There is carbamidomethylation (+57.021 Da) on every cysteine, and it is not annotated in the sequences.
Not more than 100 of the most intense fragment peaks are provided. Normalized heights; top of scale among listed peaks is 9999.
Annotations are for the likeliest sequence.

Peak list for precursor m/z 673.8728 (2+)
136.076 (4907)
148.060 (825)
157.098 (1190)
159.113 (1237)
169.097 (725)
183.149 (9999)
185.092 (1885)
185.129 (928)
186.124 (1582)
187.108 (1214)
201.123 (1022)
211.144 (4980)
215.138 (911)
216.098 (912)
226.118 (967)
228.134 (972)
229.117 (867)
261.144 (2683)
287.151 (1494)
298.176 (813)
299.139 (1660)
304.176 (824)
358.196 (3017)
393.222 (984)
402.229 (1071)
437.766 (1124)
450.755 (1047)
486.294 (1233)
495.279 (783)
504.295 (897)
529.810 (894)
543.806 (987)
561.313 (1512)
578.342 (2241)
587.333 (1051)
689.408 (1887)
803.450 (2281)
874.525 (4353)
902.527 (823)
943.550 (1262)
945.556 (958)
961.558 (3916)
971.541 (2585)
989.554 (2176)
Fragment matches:
y1 +E 148.060
y2 +I 261.144
y3 +P 358.196
b2 +FR 304.176
b4 +SI 504.295
b5 +G 561.313
b6 +K 689.408
b7 +N 803.450
b7(2+) 402.229
b8 +V 902.527
b9 +S 989.554
b9(2+) 495.279
b10(2+) +P 543.806
b2-17 287.151
b7-18(2+) 393.222
b9-18 971.541
a8 874.525
a9 961.558
SPI internal 298.176
Best candidate: FRSIGKNVSPIE [almost certain]
Modified residues: none; Elemental formula: C60H99N17O18; Theoretical neutral mass: 1345.7354 Da; Explained intensity: 43%; Bond coverage: 9 of 11; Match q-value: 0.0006; From protein: Photosystem I reaction center subunit II, chloroplastic (11438662, G7K2D0); Position in protein: 187-198; Neutral mass: 1345.731 Da; Residues the ladder does not order: F1-R2, S3-I4

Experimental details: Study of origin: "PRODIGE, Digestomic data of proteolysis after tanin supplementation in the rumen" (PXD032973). The sample analysed here came from Medicago x varia. The peptides went into the measurement without being digested by a protease.